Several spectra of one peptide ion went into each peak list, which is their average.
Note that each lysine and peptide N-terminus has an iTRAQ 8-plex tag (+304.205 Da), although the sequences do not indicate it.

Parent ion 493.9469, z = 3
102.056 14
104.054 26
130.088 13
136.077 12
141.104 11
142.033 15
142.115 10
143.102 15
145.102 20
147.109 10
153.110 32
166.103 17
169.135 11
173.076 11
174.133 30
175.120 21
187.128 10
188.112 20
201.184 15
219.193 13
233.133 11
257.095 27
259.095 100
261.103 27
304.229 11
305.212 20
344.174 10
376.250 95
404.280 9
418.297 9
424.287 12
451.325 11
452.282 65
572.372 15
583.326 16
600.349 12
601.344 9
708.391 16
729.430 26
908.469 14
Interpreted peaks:
102.056  imm. E
175.120  y1
305.212  whole tag
344.174  y2-NH3
376.250  b1
572.372  b3
708.391  y5
908.469  y7
Candidates:
1) APVAESFIWR (confidence 90%)
Modifications: only the fixed ones
Formula: C63[13C]7H106N17[15N]O17
Matched intensity: 24%
Protein's organism: Escherichia coli
Stretches of unproven order: P2-V3, A4-E5, S6-W9

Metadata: Sample origin: Escherichia coli. Fragment ions were generated by HCD.